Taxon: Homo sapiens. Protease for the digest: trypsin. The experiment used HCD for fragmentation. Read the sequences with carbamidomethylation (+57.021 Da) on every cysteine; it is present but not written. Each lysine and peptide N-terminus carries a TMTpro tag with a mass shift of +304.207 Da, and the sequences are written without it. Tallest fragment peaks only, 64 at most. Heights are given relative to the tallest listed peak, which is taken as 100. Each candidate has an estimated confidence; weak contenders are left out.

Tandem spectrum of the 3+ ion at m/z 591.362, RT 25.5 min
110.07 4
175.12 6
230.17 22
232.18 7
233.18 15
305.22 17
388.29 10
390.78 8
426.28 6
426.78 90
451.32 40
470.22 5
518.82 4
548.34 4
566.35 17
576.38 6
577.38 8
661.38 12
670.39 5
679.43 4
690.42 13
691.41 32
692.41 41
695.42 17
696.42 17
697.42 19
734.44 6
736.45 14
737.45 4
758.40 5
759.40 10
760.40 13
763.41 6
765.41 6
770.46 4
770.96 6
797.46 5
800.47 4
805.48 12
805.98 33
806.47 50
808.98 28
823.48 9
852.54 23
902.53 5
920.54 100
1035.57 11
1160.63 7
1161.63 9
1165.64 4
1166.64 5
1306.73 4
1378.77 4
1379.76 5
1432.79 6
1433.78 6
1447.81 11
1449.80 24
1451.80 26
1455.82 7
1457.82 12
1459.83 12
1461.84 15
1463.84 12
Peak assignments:
y1 +K	451.32
y2 +D	566.35
y3 +L	679.43
y4 +G	736.45
y5 +S	823.48
y6 +P	920.54
y7 +D	1035.57
b2 +KD	852.54
b2^2	426.78
b4^2 +PS	518.82
b7^2 +GLD	661.38
y2-H2O	548.34
y5-H2O	805.48
y6-H2O	902.53
internal PSGLD	470.22
tag ion	305.22
Ranking:
* KDPSGLDK (99%)
Modifications: only the fixed ones
Chemical formula: C60[13C]21H137N13[15N]6O23
Theoretical neutral mass: 1771.0661 Da
Explained intensity: 39%
Bond coverage: 7 of 7
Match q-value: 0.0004
Source protein: Anillin (ANLN, Q9NQW6)
Protein positions: 888-895
Protein's organism: Homo sapiens